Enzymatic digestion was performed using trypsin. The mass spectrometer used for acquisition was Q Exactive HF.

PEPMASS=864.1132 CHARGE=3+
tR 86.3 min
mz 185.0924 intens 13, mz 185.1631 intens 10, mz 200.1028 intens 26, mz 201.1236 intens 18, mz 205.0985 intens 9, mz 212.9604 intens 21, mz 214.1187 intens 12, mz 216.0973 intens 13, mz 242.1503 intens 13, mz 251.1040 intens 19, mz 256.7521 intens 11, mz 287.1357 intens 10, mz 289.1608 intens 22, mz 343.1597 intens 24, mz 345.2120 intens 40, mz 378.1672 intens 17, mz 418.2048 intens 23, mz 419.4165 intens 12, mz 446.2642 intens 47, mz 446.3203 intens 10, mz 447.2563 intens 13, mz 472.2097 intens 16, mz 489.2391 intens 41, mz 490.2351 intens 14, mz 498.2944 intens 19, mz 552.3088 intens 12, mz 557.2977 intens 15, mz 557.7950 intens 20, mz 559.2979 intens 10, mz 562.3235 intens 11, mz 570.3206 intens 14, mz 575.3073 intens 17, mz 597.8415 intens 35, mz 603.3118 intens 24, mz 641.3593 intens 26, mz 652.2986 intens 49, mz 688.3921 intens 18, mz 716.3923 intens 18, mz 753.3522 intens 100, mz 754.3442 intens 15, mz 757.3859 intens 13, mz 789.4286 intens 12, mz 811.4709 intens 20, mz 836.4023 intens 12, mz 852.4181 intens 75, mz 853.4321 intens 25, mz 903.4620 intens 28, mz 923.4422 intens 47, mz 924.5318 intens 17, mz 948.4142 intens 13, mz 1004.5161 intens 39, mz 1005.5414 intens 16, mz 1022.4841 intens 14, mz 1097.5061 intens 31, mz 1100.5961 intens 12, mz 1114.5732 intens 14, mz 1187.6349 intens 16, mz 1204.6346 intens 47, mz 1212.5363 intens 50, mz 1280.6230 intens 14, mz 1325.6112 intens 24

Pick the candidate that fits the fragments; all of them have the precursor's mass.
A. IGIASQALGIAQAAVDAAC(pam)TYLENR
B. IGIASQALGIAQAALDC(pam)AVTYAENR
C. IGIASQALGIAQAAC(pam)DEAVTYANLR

Select B (IGIASQALGIAQAALDC(pam)AVTYAENR). Matching the b and y ions to the spectrum gives 6 for A, 13 for B and 4 for C.

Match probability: 99%
Fragment annotation:
  289.16 y2
  418.20 y3
  489.24 y4
  652.30 y5
  753.35 y6
  852.42 y7
  923.44 y8
  1097.51 y9
  1212.54 y10
  1325.61 y11
  570.32 b6
  641.36 b7
  811.47 b9
  472.21 y4-NH3
  552.31 b6-H2O
  242.15 internal GIA
  287.14 internal ASQ